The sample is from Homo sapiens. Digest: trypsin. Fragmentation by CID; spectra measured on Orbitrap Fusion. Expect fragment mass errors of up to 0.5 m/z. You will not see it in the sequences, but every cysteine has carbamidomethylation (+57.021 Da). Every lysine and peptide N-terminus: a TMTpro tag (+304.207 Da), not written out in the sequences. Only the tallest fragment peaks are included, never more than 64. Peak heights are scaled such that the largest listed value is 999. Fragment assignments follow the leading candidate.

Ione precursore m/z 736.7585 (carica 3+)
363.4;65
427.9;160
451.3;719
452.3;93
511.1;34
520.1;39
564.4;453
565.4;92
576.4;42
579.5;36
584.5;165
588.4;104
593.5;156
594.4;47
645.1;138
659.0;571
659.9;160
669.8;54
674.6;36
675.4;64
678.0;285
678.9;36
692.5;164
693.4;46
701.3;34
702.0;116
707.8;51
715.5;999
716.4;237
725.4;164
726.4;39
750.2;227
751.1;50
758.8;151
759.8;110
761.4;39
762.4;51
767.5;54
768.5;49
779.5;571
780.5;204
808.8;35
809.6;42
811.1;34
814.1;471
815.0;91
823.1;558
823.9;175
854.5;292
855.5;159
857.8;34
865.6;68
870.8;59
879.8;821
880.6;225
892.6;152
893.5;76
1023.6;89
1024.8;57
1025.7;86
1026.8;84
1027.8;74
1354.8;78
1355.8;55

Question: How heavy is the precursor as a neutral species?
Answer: 2207.254 Da, found by subtracting 1.00728 from the m/z and multiplying the difference by 3.

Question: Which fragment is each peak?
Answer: 451.3 = y1; 564.4 = y2; 692.5 = y3; 779.5 = y4; 892.6 = y5; 1023.6 = y6; 1354.8 = y9; 678.0 = y9(2+); 811.1 = y11(2+); 588.4 = b3; 725.4 = b4; 363.4 = b4(2+); 854.5 = b5; 427.9 = b5(2+); 520.1 = b7(2+); 593.5 = b8(2+); 659.0 = b9(2+); 715.5 = b10(2+); 758.8 = b11(2+); 823.1 = b12(2+); 879.8 = b13(2+); 675.4 = y3-NH3; 761.4 = y4-H2O; 584.5 = b8-H2O(2+); 750.2 = b11-H2O(2+); 814.1 = b12-H2O(2+); 452.3 = y1 M+1; 565.4 = y2 M+1; 693.4 = y3 M+1; 726.4 = b4 M+1; 780.5 = y4 M+1; 855.5 = b5 M+1; 893.5 = y5 M+1; 1024.8 = y6 M+1; 1355.8 = y9 M+1

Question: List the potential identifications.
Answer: IAVHEPSFMISQLK - high, 99%

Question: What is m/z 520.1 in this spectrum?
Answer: m/z 520.1: b7(2+), the first 7 residues (IAVHEPS), charge 2+.

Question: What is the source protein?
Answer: Stromal interaction molecule 2 (STIM2, Q9P246), residues 171 to 184.